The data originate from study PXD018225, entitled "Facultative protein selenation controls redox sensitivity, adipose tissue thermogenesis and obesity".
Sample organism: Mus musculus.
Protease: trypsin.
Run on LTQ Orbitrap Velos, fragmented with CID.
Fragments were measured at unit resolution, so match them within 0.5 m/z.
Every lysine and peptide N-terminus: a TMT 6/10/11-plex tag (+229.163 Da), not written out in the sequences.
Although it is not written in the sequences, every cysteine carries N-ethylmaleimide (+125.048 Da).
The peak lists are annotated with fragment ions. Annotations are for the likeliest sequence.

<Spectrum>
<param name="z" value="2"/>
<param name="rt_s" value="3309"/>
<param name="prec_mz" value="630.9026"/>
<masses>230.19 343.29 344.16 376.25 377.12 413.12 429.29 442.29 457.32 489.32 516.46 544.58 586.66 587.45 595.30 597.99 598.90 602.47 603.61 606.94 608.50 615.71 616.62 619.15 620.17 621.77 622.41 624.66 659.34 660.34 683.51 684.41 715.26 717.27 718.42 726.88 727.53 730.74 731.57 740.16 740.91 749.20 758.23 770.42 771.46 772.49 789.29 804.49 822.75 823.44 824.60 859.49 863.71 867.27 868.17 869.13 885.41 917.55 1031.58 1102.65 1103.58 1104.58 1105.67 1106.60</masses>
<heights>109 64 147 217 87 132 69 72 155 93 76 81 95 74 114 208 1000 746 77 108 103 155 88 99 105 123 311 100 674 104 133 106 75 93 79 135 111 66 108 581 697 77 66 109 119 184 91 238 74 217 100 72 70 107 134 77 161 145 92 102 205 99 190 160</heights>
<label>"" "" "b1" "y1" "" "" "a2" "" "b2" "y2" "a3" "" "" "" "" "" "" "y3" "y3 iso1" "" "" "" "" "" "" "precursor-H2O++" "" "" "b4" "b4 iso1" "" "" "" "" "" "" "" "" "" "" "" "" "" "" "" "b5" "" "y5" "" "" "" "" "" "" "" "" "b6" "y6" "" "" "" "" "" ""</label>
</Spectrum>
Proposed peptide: NLSDLLK
Assignment confidence: 65%
Competing matches: NLSDLIK (35%)
Measured neutral mass: 1259.791 Da